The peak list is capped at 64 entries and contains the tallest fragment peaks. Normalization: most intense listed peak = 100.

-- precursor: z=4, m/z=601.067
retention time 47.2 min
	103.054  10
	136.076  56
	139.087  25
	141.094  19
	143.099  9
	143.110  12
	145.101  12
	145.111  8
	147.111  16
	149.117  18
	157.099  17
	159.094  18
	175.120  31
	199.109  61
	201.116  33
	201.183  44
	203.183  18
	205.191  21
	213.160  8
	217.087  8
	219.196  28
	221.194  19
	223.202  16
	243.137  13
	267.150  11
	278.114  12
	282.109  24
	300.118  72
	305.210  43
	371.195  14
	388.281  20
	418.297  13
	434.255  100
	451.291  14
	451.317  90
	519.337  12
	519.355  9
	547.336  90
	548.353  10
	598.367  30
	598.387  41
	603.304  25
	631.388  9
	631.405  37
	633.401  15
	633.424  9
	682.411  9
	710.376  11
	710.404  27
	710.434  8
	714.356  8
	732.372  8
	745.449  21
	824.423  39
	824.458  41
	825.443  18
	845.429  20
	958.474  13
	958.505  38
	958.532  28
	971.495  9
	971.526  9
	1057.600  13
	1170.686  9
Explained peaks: b1 434.255, b2 547.336, y1 451.317, internal PSD 300.118, imm. Y 136.076, y2 598.387, b4 824.458, b3 710.404, internal PSD-H2O 282.109, y3 745.449, a2 519.337, a3 682.411, b5 971.526
Proposed sequence: (itraq8)-ELYNFASEPSDVFFK(itraq8) (0.99)
Explained intensity: 38%; Bond coverage: 8 of 14; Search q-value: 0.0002; Protein: Collagen type VI alpha 3 chain (COL6A3, A0ABI7X184); Organism: Felis catus; Neutral mass: 2400.239 Da; Order not shown by the fragments: A6-V12

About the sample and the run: Taxon: Felis catus. Cats were orally infected with Toxoplasma gondii PRU cysts or given PBS, and six organs were harvested on day 7 post-infection. iTRAQ 8-plex proteomics compared infected and control cats in each organ. Digestion protease: trypsin. Tandem mass spectra were obtained on TripleTOF 5600.